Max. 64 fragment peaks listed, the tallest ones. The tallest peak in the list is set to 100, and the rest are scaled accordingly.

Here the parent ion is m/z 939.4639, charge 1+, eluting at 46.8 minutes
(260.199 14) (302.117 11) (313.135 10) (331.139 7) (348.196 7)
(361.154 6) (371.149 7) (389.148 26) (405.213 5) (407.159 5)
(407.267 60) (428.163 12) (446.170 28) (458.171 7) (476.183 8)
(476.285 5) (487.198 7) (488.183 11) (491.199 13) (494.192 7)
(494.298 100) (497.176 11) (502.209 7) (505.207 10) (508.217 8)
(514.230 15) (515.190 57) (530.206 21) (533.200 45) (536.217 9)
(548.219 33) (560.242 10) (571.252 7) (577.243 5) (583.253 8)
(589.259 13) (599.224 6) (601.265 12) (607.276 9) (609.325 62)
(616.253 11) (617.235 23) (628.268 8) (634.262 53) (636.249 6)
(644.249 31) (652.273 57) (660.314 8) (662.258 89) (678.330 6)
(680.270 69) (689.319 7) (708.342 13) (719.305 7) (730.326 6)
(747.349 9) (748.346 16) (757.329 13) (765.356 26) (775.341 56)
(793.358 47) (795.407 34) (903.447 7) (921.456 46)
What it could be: {"GSWDSFLK": "99%"}
Mods: none; Error: +7.3 ppm; Matched intensity: 65%; Bond coverage: 6 of 7; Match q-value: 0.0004; Neutral mass: 938.457 Da
Matched peaks: y2 +LK at 260.199; y3 +F at 407.267; y4 +S at 494.298; y5 +D at 609.325; y6 +W at 795.407; b3 +GSW at 331.139; b4 +D at 446.170; b5 +S at 533.200; b6 +F at 680.270; b7 +L at 793.358; y4-H2O at 476.285; b4-H2O at 428.163; b5-H2O at 515.190; b6-H2O at 662.258; b7-H2O at 775.341; a5 at 505.207; a6 at 652.273; a7 at 765.356; precursor-H2O at 921.456; internal-WD at 302.117; internal-SFL at 348.196; internal-SWD at 389.148; internal-SWDS at 476.183; internal-WDSF at 536.217

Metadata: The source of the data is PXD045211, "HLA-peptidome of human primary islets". Derived from Homo sapiens. The sample: material: pancreatic islets; clinical group: non-diabetic donor; treatment: none (untreated); extract: HLA class I-bound peptides (W6/32 immunoprecipitation). The peptides were not produced by a protease digestion step. Data were collected on timsTOF SCP.